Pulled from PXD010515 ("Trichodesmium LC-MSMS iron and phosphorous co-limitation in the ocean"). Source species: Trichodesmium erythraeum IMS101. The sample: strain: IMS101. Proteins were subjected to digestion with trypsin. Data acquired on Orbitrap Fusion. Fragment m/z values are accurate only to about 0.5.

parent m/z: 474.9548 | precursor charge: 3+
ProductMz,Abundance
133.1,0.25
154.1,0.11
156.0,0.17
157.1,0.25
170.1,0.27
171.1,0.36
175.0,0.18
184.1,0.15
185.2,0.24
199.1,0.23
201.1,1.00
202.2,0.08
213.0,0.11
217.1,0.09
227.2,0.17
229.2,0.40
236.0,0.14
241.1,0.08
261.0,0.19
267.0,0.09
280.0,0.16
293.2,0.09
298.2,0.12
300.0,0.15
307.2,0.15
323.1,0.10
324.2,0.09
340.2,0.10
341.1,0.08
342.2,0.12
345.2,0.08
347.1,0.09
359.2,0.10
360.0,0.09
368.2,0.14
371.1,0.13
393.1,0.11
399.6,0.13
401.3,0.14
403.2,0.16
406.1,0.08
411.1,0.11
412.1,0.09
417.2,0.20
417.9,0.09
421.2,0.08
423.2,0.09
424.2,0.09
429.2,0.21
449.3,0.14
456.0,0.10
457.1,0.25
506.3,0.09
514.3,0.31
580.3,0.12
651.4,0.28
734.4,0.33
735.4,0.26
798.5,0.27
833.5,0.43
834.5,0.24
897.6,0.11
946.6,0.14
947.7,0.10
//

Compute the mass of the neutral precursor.
By the relation M = (m/z − 1.00728) × 3, M is 1421.843 Da.

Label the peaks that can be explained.
y1: 175.0
a2 or y3^2+: 201.1
b2: 229.2
b3 or y7^3+: 300.0
y6^2+: 399.6
y3: 401.3
y7^2+: 449.3
y8^2+: 506.3
y4: 514.3
y5: 651.4
y6: 798.5
y7: 897.6

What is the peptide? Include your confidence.
DLAILVM[+15.9949]HLLLR
Assignment confidence: secure, 99%
Other possibilities: none

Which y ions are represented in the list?
y1, y3, y4, y5, y6, y7 and y8.

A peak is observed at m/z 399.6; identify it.
That peak, m/z 399.6, is y6^2+: the last 6 residues (MHLLLR), charge 2+.

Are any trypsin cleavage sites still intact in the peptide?
Missed cleavages: none.